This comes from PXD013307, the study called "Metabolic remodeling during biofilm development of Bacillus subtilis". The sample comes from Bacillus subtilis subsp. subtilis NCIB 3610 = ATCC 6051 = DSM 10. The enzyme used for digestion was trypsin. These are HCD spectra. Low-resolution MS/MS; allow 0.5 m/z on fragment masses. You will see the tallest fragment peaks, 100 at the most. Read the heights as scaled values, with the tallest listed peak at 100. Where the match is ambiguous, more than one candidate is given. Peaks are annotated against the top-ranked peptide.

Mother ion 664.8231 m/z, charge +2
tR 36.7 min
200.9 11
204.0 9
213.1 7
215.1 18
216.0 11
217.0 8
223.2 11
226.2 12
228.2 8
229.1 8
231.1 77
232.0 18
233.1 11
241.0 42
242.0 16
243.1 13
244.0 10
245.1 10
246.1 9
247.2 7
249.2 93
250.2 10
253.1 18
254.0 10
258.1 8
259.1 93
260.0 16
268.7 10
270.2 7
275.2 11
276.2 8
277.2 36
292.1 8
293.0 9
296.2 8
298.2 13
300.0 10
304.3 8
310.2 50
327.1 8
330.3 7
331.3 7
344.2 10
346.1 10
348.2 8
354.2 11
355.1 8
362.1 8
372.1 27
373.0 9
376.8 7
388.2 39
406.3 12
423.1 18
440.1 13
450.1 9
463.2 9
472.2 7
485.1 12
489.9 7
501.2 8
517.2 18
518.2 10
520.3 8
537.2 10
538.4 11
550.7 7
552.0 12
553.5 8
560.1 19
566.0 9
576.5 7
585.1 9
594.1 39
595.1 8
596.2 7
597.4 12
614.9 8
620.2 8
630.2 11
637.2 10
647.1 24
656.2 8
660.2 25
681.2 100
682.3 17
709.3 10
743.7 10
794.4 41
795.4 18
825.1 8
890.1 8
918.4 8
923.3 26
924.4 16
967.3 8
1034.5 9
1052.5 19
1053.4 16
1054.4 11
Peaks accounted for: [(310.2, "y2+ +YK"), (423.1, "y3+ +I"), (537.2, "y4+ +N"), (594.1, "y5+ +G"), (681.2, "y6+ +S"), (794.4, "y7+ +L"), (923.3, "y8+ +E"), (1052.5, "y9+ +E"), (277.2, "b2+ +EF"), (292.1, "y2-H2O+"), (293.0, "y2-NH3+"), (520.3, "y4-NH3+"), (259.1, "b2-H2O+"), (388.2, "b3-H2O+"), (517.2, "b4-H2O+"), (630.2, "b5-H2O+"), (249.2, "a2+"), (406.3, "b3+ or y3-NH3+"), (595.1, "y5+ M+1"), (682.3, "y6+ M+1"), (795.4, "y7+ M+1"), (924.4, "y8+ M+1")]
Ranked matches:
1. EFEELSGNIYK (prob. 0.99)
Mods: none
Formula: C60H89N13O21
Protein match: Uncharacterized protein YqgT (yqgT, P54497)
Observed mass: 1327.632 Da
Order not shown by the fragments: E1-F2, Y10-K11